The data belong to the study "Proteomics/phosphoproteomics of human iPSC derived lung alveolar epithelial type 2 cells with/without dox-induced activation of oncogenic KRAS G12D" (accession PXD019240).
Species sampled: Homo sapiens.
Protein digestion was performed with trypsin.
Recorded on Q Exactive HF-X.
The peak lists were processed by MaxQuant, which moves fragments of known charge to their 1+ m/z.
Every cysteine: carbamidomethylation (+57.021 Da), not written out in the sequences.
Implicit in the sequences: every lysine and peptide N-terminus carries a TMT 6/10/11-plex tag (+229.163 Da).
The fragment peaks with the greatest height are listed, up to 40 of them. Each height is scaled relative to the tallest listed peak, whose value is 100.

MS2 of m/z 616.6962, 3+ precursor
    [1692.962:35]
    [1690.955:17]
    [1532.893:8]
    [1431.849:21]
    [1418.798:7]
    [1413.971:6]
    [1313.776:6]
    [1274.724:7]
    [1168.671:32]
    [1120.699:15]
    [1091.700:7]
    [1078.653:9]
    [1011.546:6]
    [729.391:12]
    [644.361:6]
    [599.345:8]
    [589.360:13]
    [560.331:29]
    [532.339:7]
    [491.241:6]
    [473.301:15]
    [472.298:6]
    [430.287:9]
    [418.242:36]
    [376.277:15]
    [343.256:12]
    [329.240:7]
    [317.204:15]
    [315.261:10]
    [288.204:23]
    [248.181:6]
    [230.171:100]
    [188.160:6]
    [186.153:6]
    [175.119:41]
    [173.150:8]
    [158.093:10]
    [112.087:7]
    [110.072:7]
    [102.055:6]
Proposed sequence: SIFGGAKPVDTAAR (confidence 0.85)
PTMs: only the fixed ones | Molecular formula: C77[13C]8H140N20[15N]2O23 | Mass error: -0.2 ppm | Backbone bonds with an ion: 5 of 13 | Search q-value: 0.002 | Species: Homo sapiens | Measured neutral mass: 1847.067 Da | Specificity: one end was not made by the enzyme
Fragment annotation:
112.087 Imm-R-NH3
158.093 y1-NH3
175.119 y1
230.171 cleaved tag
317.204 b1
418.242 y4
430.287 b2
599.345 y10-NH3 2+
729.391 y7
1418.798 y12